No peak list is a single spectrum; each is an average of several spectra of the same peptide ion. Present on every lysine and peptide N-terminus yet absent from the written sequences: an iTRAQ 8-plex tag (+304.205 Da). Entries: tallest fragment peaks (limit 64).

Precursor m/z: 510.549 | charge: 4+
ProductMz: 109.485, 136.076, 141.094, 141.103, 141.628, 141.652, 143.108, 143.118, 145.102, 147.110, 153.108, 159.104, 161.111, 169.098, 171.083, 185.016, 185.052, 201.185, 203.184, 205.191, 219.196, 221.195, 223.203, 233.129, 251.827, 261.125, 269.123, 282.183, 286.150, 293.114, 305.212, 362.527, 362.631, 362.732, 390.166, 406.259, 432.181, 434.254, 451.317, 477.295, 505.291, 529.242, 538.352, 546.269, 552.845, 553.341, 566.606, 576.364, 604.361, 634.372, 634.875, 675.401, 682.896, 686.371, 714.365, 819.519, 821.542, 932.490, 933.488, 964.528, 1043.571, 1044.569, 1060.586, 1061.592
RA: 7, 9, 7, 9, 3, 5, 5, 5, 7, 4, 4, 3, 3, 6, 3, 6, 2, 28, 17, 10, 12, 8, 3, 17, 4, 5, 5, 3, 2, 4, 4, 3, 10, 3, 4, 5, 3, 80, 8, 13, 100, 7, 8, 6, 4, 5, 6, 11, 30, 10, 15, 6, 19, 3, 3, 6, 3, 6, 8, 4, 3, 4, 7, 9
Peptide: EAVAPYERPALSK, 99%
Modified residues: only the fixed ones
Calculated monoisotopic mass: 2038.1672 Da
From protein: Monodehydroascorbate reductase 1, peroxisomal (MDAR1, Q9LFA3)
Position in protein: 40-52
Residues whose order the peaks leave open: E7-R8, P9-L11
Peak annotations: 451.32: y1; 538.35: y2; 819.52: y5; 552.85: y7²⁺; 634.37: y8²⁺; 682.90: y9²⁺; 434.25: b1; 505.29: b2; 604.36: b3; 675.40: b4; 686.37: b10-NH3²⁺; 406.26: a1; 477.30: a2; 576.36: a3; 141.10: internal AP-CO; 169.10: internal AP; 233.13: internal PY-CO; 261.13: internal PY; 282.18: internal PAL; 286.15: internal ER; 293.11: internal YE; 390.17: internal PYE; 546.27: internal PYER; 714.37: internal PYERPA; 136.08: imm. Y; 305.21: cleaved tag; 553.34: y7²⁺ 13C; 634.88: y8²⁺ 13C

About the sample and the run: Species sampled: Arabidopsis thaliana. Fragmentation: HCD.